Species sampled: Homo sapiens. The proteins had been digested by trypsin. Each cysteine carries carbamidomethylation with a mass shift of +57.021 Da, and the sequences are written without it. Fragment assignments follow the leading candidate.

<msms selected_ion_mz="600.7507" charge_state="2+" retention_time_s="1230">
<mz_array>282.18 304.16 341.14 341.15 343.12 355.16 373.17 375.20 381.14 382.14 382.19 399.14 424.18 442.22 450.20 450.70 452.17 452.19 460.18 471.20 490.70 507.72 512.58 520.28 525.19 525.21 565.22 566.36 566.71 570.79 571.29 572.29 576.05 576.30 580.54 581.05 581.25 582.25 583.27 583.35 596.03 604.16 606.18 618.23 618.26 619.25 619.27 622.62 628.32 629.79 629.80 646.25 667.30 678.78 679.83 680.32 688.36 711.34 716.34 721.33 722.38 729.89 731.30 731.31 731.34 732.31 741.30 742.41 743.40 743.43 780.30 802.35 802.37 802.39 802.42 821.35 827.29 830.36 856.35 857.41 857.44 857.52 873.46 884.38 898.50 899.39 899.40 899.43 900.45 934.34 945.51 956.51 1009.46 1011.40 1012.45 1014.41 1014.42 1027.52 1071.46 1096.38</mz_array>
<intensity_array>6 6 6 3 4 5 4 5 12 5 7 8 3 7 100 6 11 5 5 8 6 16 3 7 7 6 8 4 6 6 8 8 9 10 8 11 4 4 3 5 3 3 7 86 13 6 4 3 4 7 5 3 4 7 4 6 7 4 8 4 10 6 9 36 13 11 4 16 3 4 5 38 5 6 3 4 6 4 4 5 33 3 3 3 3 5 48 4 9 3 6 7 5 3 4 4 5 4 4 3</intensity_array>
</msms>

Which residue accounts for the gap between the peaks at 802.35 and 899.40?
They sit 97.05 apart, and that matches proline (P) (residue mass 97.05).

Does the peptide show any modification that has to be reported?
Yes. The peptide carries the following: phosphorylation on Y7.

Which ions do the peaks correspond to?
{"304.16": "y2 +ER", "375.20": "y3 +A", "618.23": "y4 +Y(+79.97)", "731.31": "y5 +I", "802.35": "y6 +A", "899.40": "y7 +P", "450.20": "y7++", "1014.42": "y8 +D", "507.72": "y8++", "1071.46": "y9 +G", "399.14": "b4", "583.27": "b6 +AI", "381.14": "b4-H2O", "452.17": "b5-H2O", "282.18": "int PAI", "341.14": "int GDPA", "525.21": "int PAIY(+79.97)"}

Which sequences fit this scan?
EGDPAIY(+79.97)AER (99%)

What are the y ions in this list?
y2, y3, y4, y5, y6, y7, y8 and y9.

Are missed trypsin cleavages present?
No.

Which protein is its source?
Testin (TES, Q9UGI8), residues 245 to 254.